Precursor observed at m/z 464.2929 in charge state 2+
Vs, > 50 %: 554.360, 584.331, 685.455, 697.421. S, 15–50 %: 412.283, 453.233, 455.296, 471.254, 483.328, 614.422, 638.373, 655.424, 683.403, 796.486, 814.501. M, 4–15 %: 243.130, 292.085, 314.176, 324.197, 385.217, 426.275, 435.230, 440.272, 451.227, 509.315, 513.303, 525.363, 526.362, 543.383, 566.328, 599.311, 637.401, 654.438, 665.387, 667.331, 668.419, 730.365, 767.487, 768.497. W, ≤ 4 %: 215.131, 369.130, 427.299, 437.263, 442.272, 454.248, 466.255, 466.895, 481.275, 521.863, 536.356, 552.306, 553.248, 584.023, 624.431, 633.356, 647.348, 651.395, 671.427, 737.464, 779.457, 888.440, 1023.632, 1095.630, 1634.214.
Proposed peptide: LEAAKALVL, 0.99
Mods: none | Precursor error: -9.5 ppm | Explained intensity: 55% | Cleavages seen: 8 of 8 | Taxon: Homo sapiens
Interpreted peaks: 543.383: y5+ | 614.422: y6+ | 685.455: y7+ | 814.501: y8+ | 243.130: b2+ | 314.176: b3+ | 513.303: b5+ | 584.331: b6+ | 697.421: b7+ | 796.486: b8+ | 526.362: y5-NH3+ | 668.419: y7-NH3+ | 566.328: b6-H2O+ | 779.457: b8-NH3+ | 768.497: a8+ | 455.296: precursor-H2O++ | 412.283: internal KALV

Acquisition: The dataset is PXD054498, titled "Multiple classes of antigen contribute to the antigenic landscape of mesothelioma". The material is from Homo sapiens. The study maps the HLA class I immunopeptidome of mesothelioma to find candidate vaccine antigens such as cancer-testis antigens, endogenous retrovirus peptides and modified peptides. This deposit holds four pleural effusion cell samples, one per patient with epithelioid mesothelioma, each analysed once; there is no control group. Sample details: material: pleural effusion cells; clinical group: epithelioid malignant pleural mesothelioma; extract: HLA class I peptides (W6/32 immunoprecipitation). The peptides were measured without protease digestion. Mass spectrometer used: Bruker Daltonics timsTOF series.